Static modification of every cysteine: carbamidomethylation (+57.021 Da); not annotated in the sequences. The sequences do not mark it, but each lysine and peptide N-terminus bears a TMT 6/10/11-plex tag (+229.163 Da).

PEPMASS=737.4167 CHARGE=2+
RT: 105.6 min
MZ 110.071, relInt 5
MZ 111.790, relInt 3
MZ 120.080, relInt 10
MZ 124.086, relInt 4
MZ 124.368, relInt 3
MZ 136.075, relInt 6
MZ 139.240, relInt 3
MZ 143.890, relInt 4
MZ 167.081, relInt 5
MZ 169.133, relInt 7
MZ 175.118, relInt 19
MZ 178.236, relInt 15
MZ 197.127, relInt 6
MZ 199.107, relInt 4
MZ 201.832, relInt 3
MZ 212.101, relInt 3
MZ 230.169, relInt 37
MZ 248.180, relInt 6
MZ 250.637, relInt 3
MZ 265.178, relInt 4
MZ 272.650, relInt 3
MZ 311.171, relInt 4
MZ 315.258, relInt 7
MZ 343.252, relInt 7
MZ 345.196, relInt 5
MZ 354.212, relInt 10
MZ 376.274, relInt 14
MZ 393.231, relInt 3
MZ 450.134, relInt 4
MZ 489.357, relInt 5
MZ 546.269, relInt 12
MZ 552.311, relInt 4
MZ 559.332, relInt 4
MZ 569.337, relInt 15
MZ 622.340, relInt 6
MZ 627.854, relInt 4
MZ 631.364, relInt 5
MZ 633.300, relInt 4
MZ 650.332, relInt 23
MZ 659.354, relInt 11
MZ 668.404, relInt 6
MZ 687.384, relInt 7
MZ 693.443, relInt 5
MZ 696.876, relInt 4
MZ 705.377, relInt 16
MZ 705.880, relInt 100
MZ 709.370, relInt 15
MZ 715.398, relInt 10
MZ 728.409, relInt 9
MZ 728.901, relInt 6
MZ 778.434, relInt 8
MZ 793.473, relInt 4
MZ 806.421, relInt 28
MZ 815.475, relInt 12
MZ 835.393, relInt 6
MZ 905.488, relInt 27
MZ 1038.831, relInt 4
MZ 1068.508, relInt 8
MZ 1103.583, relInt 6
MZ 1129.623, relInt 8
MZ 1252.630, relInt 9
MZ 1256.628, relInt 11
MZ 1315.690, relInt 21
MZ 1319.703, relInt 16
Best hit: DNSLFVPTPVR
Confidence in the match: 0.99
Alternative assignments: -
Modifications: only the fixed ones
Precursor mass error: -0.1 ppm
Matched intensity: 35%
Cleavages seen: 7 of 10
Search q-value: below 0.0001
Protein's organism: Felis catus
Observed mass: 1472.819 Da
Order not shown by the fragments: N2-S3, P7-T8, P9-V10
Annotated peaks:
120.080,imm F
175.118,y1
230.169,tag ion
345.196,b1
354.212,y3-NH3
546.269,b3
552.311,y5-NH3
569.337,y5
659.354,b4
668.404,y6
728.409,parent-H2O²⁺
728.901,parent-NH3²⁺
806.421,b5
815.475,y7
905.488,b6
1103.583,b8
1129.623,y10

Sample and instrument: The analysed material came from Felis catus. Sample conditions: material: kidney cortex. The protease here was trypsin. Acquisition was done on Orbitrap Fusion Lumos.